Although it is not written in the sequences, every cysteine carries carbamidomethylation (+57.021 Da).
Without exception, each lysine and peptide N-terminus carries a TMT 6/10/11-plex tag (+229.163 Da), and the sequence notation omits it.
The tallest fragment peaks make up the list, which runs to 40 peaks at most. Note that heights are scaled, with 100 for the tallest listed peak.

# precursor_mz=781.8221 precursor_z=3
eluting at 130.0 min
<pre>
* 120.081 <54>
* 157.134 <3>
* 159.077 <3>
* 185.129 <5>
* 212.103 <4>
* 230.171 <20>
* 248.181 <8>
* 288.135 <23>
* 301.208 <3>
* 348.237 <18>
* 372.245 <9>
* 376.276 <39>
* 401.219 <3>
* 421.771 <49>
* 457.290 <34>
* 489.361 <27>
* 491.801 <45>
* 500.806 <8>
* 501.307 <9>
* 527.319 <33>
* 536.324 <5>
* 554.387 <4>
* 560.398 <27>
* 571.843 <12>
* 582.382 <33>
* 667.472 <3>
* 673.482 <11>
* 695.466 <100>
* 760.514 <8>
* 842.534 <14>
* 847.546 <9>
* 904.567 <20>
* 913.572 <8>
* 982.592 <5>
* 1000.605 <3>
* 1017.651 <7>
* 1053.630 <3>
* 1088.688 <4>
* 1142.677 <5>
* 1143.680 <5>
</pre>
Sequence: AAPILFASAALALGSSLALK, probability 99%
Modified residues: only the fixed ones
Chemical formula: C104[13C]8H189N23[15N]2O28
Monoisotopic mass: 2342.4343 Da
Precursor mass error: +4.3 ppm
Matched intensity: 63%
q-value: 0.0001
Precursor neutral mass: 2342.444 Da
Matched peaks: 376.28 y1 +K; 489.36 y2 +L; 560.40 y3 +A; 673.48 y4 +L; 760.51 y5 +S; 847.55 y6 +S; 904.57 y7 +G; 1017.65 y8 +L; 1088.69 y9 +A; 301.21 b1 +A; 372.25 b2 +A; 582.38 b4 +PI; 695.47 b5 +L; 842.53 b6 +F; 913.57 b7 +A; 1000.61 b8 +S; 1142.68 b10 +AA; 982.59 b8-H2O; 1053.63 b9-H2O; 554.39 a4; 667.47 a5; 157.13 int(AL-CO); 159.08 int(AS); 185.13 int(AL); 120.08 immonium F; 230.17 intact tag; 1143.68 b10 M+1

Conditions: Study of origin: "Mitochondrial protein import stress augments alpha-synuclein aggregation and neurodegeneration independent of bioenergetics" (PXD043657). Material from Mus musculus was analysed. Sample conditions: material: spinal cord, Triton X-100 insoluble fraction; extract: 0.5% Triton X-100 insoluble fraction. enzyme=trypsin. Mass spectrometer: Orbitrap Fusion Lumos.